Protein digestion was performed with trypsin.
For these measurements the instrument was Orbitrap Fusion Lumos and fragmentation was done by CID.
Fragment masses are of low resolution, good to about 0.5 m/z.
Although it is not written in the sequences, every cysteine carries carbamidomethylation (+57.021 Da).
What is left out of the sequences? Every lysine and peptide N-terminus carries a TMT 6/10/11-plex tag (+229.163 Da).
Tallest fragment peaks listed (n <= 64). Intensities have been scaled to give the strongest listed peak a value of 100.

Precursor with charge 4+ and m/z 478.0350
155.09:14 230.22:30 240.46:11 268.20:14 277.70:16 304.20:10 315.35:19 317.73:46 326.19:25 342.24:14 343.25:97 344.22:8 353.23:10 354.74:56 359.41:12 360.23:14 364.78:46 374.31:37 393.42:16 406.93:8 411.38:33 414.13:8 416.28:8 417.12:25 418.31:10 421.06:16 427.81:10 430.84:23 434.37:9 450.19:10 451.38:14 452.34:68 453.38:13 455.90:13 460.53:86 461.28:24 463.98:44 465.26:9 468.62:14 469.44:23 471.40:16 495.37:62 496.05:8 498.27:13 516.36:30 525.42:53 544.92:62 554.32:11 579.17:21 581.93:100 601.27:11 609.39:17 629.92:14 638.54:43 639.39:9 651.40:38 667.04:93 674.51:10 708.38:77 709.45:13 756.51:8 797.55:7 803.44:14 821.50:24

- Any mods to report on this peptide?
  Modifications to report: none.

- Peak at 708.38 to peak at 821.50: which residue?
  The step is 113.12; leucine or isoleucine (L/I) has residue mass 113.08 and matches it.

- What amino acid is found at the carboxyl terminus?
  Arginine (R)

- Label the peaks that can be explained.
  y2 +ER (304.20) | y3 +L (417.12) | y4 +H (554.32) | y4 2+ (277.70) | y5 +P (651.40) | y5 2+ (326.19) | y6 +G (708.38) | y6 2+ (354.74) | y7 +L (821.50) | y7 2+ (411.38) | y8 2+ +V (460.53) | y9 2+ +E (525.42) | y10 2+ +L (581.93) | y11 2+ +L (638.54) | y12 2+ +G (667.04) | b1 +L (343.25) | b4 2+ +HPG (317.73) | b5 2+ +L (374.31) | b6 2+ +L (430.84) | b7 2+ +E (495.37) | b8 2+ +V (544.92) | a1 (315.35) | a2 (452.34) | b13 2+ or y7-H2O (803.44) | y3 isotope (418.31) | y6 isotope (709.45)

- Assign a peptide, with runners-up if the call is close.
  LHPGLLEVLGPHLER (prob. 0.99)

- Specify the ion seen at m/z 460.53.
  The ion y8 2+ gives the peak at m/z 460.53; it corresponds to the last 8 residues (VLGPHLER), charge 2+.

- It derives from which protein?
  Torsin-3A (TOR3A, Q9H497), residues 240 to 254.